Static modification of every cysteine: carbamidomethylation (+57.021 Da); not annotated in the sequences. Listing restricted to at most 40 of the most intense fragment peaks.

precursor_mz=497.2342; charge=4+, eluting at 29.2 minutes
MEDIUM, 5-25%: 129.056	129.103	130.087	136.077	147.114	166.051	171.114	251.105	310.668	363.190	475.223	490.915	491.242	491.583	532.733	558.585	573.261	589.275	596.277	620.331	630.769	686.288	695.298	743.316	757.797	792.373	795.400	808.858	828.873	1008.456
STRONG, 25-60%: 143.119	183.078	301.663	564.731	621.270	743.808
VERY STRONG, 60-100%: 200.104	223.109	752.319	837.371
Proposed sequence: AQLGINEDHSEGDEKSEK
Certainty: 0.99
Modified residues: none
Molecular formula: C80H128N24O35
Mass error: +5.2 ppm
Intensity explained: 69%
Measured neutral mass: 1984.908 Da
Order not shown by the fragments: A1-Q2, S10-E11, G12-D13, E14-K15, S16-E17
Peaks accounted for:
y1 147.11
y3 363.19
y5 620.33
y5++ 310.67
y7 792.37
y9 1008.46
y10++ 573.26
y11++ 630.77
y12++ 695.30
y13++ 752.32
y14++ 808.86
y15++ 837.37
y15+++ 558.59
y16+++ 596.28
b2 200.10
y1-H2O 129.10
y1-NH3 130.09
y5-H2O++ 301.66
y12-H2O++ 686.29
y13-H2O++ 743.32
y13-NH3++ 743.81
b2-NH3 183.08
LG-CO internal 143.12
LG internal 171.11

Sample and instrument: Material from Homo sapiens was analysed. The peptides result from digestion with trypsin. The peptide ions were fragmented by HCD.